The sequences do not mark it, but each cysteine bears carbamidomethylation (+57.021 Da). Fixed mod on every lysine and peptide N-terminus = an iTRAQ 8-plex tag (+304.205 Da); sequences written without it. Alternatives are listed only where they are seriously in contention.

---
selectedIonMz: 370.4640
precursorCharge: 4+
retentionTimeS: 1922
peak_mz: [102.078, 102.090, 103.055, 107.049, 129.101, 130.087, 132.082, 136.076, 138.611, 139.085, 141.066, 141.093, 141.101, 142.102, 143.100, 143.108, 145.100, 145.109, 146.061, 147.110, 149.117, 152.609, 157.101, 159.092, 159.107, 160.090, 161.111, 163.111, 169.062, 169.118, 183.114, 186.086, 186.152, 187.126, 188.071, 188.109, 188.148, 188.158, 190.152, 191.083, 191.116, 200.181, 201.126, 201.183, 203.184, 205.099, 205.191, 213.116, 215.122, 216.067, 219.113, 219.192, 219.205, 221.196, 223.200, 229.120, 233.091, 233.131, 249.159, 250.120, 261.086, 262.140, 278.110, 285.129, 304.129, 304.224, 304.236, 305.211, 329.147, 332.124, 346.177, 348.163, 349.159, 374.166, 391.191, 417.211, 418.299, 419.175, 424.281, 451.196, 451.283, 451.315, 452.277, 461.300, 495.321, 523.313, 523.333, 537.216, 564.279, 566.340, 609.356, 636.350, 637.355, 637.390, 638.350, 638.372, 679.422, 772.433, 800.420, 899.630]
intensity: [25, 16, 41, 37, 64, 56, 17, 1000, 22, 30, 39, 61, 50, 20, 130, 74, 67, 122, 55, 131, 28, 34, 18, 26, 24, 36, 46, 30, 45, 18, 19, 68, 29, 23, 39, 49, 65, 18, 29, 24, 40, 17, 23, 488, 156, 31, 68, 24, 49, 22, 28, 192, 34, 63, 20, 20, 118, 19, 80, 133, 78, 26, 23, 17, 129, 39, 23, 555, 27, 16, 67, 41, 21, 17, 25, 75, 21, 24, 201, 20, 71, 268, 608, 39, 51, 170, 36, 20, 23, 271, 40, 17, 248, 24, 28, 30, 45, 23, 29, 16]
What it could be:
1) FANYIDK: almost certain, 99%
Elemental formula: C55[13C]14H107N15[15N]2O18
Share of listed intensity explained: 45%
From protein: Vimentin (Vim, P20152)
Position in protein: 114-120
Fragment ions:
- 136.076: imm Y
- 305.211: tag ion
- 391.191: internal NYI
- 424.281: a1+
- 451.315: y1+
- 452.277: b1+
- 495.321: a2+
- 523.313: b2+
- 566.340: y2+
- 609.356: a3+
- 637.355: b3+
- 679.422: y3+
- 800.420: b4+

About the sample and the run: Species of origin: Mus musculus. Conditions of this sample: material: cultured fibroblast cells; time: 24 h treatment; medium: DMEM with 10% fetal bovine serum; mixed in run: normal NIH-3T3 and Ras-transformed NIH-3T3 cells treated with vehicle (DMSO), geldanamycin, PU-H71 or pochoxime A. Protease: trypsin. Spectrometer: TripleTOF 5600.